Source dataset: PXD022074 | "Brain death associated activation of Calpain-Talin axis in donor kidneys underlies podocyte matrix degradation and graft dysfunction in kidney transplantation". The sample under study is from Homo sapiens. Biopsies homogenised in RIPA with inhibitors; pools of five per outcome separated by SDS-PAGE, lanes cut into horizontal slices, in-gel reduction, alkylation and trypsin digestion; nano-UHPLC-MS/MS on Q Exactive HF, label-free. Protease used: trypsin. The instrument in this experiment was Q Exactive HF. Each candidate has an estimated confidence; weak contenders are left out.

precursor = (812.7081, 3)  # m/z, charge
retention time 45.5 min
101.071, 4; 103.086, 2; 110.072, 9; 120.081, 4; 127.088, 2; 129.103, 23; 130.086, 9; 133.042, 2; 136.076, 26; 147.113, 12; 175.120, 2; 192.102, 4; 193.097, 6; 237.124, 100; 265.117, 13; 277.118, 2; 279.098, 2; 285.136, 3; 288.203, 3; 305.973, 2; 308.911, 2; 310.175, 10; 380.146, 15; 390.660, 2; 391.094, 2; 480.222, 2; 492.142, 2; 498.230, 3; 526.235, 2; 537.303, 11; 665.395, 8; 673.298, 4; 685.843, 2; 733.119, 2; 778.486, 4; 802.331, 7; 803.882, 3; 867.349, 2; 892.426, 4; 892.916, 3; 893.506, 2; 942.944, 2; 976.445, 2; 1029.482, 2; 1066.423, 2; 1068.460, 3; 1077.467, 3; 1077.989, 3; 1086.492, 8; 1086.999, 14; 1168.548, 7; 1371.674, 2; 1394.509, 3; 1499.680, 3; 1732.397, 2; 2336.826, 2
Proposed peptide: TYDATTHFETTC(cam)DDIKNIYK
P(correct): 99%
Mods: carbamidomethylation on C12; Chemical formula: C106H158N26O38S; Monoisotopic mass: 2435.0951 Da; Precursor error: +3.0 ppm; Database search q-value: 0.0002; Neutral mass: 2435.102 Da; Residues whose order the peaks leave open: T1-Y2, A4-T5, H7-F8, C12-D13, N17-I18
Fragment matches:
- y1 +K, 147.11
- y2 +Y, 310.18
- y4 +NI, 537.30
- y5 +K, 665.40
- y6 +I, 778.49
- y7 +D, 893.51
- y9 +C(cam)D, 1168.55
- y11 2+ +TT, 685.84
- y12 +E, 1499.68
- y14 2+ +HF, 892.43
- y15 2+ +T, 942.94
- y18 2+ +DAT, 1086.49
- b2 +TY, 265.12
- b3 +D, 380.15
- y1-H2O, 129.10
- y1-NH3, 130.09
- y18-NH3 2+, 1077.99
- a2, 237.12
- int FE, 277.12
- int YD, 279.10
- int HF, 285.14
- int C(cam)DD, 391.09
- int TC(cam)DD, 492.14
- imm. H, 110.07
- imm. F, 120.08
- imm. C(cam), 133.04
- imm. Y, 136.08
- y18 2+ M+1, 1087.00